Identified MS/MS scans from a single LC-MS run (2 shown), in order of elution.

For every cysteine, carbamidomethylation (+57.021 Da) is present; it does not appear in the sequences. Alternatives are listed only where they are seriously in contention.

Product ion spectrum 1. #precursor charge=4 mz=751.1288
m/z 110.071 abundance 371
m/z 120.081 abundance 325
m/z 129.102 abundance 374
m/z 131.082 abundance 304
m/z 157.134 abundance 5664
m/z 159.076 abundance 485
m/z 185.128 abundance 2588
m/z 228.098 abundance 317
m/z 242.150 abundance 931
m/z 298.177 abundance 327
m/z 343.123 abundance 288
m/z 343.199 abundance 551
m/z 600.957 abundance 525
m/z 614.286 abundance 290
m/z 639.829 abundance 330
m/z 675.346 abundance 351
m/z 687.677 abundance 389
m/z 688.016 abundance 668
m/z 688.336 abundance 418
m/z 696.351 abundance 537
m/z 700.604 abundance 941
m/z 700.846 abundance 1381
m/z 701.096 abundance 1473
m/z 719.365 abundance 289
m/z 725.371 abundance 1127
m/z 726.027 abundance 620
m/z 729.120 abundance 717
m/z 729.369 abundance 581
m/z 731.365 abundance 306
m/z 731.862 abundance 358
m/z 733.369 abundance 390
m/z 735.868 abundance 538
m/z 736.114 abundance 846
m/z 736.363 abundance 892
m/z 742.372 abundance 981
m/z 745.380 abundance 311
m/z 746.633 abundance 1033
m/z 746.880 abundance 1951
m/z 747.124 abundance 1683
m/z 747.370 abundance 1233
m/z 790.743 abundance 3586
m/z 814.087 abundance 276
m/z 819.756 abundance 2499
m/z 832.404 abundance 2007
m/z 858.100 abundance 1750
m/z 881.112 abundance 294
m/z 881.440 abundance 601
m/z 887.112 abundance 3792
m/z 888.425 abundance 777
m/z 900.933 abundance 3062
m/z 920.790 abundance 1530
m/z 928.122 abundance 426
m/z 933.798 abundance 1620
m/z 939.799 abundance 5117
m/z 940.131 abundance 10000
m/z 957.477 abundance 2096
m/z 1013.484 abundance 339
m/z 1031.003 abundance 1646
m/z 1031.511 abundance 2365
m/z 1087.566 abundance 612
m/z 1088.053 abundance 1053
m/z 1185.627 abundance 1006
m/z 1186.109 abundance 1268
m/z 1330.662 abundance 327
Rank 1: ALGTSDSPVLFIHCPGAAGTAQGLEYRGR
Confidence in the match: 90%
PTMs: only the fixed ones | Elemental formula: C130H205N39O41S | Theoretical neutral mass: 3000.4876 Da | Matched intensity: 73% | Bond coverage: 14 of 28 | Residues whose order the peaks leave open: P8-V9, C14-G16, A18-R29
Peak labels:
  110.071 Imm-H
  120.081 Imm-F
  131.082 GT-CO internal
  157.134 a2
  159.076 GT internal
  185.128 b2
  242.150 b3
  343.199 b4
  600.957 y17³⁺
  614.286 b7-H2O
  639.829 y12²⁺
  675.346 y13²⁺
  687.677 y19³⁺
  688.016 y19³⁺ iso1
  725.371 y20³⁺
  733.369 y28⁴⁺
  746.633 p-H2O⁴⁺
  746.880 p-NH3⁴⁺
  790.743 y22³⁺
  819.756 y23³⁺
  832.404 y16²⁺
  858.100 y24³⁺
  887.112 y25³⁺
  900.933 y17²⁺
  920.790 y26³⁺
  939.799 y27³⁺
  940.131 y27³⁺ iso1
  957.477 y18²⁺
  1031.003 y19²⁺
  1031.511 y19²⁺ iso1
  1087.566 y20²⁺
  1185.627 y22²⁺

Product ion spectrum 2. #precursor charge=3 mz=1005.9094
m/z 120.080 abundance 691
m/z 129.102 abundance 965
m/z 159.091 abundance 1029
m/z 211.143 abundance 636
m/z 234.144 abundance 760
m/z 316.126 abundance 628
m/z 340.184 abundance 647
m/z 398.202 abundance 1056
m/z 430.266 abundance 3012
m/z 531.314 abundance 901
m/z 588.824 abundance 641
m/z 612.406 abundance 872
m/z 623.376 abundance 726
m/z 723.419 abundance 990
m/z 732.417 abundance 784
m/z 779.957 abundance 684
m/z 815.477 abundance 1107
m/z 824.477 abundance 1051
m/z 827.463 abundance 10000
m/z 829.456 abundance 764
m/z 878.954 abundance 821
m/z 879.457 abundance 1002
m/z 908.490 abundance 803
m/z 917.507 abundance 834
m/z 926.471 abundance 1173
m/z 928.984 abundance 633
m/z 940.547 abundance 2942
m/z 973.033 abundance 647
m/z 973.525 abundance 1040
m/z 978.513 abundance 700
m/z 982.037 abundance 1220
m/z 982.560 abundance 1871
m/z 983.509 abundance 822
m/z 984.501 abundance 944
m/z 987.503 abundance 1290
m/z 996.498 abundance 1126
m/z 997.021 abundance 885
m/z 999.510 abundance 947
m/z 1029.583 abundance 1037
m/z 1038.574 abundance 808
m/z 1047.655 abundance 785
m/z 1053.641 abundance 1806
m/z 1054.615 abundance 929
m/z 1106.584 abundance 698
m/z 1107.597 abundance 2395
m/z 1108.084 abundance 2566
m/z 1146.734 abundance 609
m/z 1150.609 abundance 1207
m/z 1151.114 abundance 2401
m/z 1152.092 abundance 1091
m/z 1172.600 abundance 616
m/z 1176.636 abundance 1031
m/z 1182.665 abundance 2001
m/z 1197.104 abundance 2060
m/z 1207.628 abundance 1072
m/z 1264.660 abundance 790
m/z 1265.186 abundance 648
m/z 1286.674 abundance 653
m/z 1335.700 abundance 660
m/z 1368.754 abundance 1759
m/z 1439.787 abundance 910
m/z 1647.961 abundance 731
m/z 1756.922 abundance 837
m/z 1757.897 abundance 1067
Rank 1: KVLGTIGPPALVSETLAWEILPQATPVSK
Confidence in the match: 90%
PTMs: none | Elemental formula: C140H231N33O40 | Theoretical neutral mass: 3014.7056 Da | Matched intensity: 52% | Bond coverage: 13 of 28 | Residues whose order the peaks leave open: K1-I6, G7-L11, S13-T15, P22-A24, P26-V27, S28-K29
Peak labels:
  129.102 y1-H2O
  159.091 Imm-W
  211.143 b2-NH3
  234.144 y2
  316.126 WE internal
  398.202 PQAT internal
  430.266 y4
  531.314 y5
  612.406 b6
  723.419 b15-H2O²⁺
  732.417 b15²⁺
  779.957 b16-H2O²⁺
  815.477 b17-H2O²⁺
  824.477 b17²⁺
  827.463 y8
  940.547 y9
  973.033 b19-H2O²⁺
  973.525 b19-NH3²⁺
  982.037 b19²⁺
  1029.583 b20-H2O²⁺
  1038.574 b20²⁺
  1047.655 b11
  1053.641 y10
  1146.734 b12
  1182.665 y11
  1368.754 y12
  1439.787 y13
  1647.961 b17

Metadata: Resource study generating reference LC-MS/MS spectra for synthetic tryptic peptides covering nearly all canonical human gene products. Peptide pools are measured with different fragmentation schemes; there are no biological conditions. Sample conditions: run type: standard. MS/MS fragmentation: HCD. Sample: chemically synthesised peptides.